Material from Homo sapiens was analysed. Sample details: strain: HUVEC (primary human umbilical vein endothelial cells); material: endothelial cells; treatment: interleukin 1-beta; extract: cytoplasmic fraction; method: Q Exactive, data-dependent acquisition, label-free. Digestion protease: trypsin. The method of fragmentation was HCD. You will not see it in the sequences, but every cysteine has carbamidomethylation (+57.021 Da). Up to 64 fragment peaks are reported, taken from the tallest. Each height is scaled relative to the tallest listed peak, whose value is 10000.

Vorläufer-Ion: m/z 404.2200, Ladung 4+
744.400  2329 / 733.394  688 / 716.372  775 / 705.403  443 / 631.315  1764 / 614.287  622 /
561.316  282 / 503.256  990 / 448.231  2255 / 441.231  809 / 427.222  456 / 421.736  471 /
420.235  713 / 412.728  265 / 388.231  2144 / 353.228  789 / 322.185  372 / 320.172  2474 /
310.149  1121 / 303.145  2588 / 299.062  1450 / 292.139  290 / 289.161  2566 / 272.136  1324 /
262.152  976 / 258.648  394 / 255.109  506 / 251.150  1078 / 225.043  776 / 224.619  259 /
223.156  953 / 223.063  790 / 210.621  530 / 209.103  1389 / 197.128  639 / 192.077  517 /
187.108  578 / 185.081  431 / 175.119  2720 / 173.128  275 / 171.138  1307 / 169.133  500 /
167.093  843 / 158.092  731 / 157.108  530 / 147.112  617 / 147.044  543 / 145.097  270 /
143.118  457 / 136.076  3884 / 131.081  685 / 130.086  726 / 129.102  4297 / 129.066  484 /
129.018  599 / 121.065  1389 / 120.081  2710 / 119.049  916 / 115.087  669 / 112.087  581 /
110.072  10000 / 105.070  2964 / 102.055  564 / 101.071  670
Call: YRQLTAHLQDVNR
How sure: 99%
Mods: none; Elemental formula: C69H112N24O21; Monoisotopic mass: 1612.8434 Da; Mass error: +4.6 ppm; Explained intensity: 61%; Bonds covered: 10 of 12; Measured neutral mass: 1612.851 Da; Order taken from the database: Y1-R2, T5-A6
Annotated peaks: imm. H 110.072, imm. Y 136.076, y1 175.119, b2-NH3 303.145, y2 289.161, b2 320.172, y6 744.400, b3 448.231, y3 388.231, y5 631.315, internal AH 209.103, y2-NH3 272.136, internal TAH 310.149, internal HL 251.150, y4 503.256, internal HL-CO 223.156, y7++ 441.231, b6-NH3 716.372, y1-NH3 158.092, a3 420.235, b6 733.394, imm. Q 101.071, y5-NH3 614.287, imm. R-NH3 112.087, y1-H2O 157.108, b7-NH3++ 427.222, a6 705.403, internal AHL 322.185, internal TAH-H2O 292.139, b4 561.316, b3++ 224.619